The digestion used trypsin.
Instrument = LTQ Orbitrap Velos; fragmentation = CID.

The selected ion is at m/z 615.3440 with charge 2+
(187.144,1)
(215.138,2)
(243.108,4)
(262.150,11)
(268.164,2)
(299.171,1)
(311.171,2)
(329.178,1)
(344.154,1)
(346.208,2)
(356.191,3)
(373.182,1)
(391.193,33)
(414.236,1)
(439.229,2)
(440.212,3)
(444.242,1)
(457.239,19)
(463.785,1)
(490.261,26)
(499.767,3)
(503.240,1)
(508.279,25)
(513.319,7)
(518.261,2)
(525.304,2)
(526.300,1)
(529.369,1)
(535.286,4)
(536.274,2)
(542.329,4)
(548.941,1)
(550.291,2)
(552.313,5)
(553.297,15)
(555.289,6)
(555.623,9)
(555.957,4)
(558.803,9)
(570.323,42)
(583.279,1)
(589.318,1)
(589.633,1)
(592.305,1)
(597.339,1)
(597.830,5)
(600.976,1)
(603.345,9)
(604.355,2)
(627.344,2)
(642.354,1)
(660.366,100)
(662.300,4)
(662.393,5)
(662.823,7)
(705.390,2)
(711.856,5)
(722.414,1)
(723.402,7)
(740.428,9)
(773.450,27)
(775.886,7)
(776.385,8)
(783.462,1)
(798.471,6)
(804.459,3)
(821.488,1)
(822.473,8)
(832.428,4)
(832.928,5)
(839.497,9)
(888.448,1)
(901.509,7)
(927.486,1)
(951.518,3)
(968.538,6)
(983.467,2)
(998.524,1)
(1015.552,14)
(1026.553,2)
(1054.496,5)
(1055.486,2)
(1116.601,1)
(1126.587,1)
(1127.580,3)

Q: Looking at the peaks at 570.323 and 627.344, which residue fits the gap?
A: Peak-to-peak difference 57.021; matches glycine (G), residue mass 57.021.

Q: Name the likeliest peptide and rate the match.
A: ITNQIGLVESR
Posterior probability: 0.99

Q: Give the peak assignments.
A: {"y6": 660.366, "b5": 570.323, "y3": 391.193, "y7": 773.450, "y4": 490.261, "y9^2": 508.279, "b4": 457.239, "b5-NH3": 553.297, "y9": 1015.552, "y2": 262.150, "y5": 603.345, "y10^2": 558.803, "b7": 740.428, "b8": 839.497, "b8-NH3": 822.473, "b7-NH3": 723.402, "y8": 901.509, "b9": 968.538, "b5-H2O": 552.313, "a5": 542.329, "int NQ": 243.108, "y9-NH3^2": 499.767, "b9-NH3": 951.518, "int NQI": 356.191, "b4-NH3": 440.212, "b3-H2O": 311.171, "b4-H2O": 439.229, "b2": 215.138, "y10-NH3^2": 550.291, "b6": 627.344, "a2": 187.144, "y3-H2O": 373.182, "int TNQ": 344.154, "b7-H2O": 722.414, "y9-NH3": 998.524, "y10": 1116.601, "b8-H2O": 821.488, "b3": 329.178, "y6-H2O": 642.354, "int QIG": 299.171}

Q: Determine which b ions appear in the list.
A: b2, b3, b4, b5, b6, b7, b8 and b9.

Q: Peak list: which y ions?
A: y2, y3, y4, y5, y6, y7, y8, y9 and y10.

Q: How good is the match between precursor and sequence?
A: The expected m/z is 615.3461, making the error -3.3 ppm.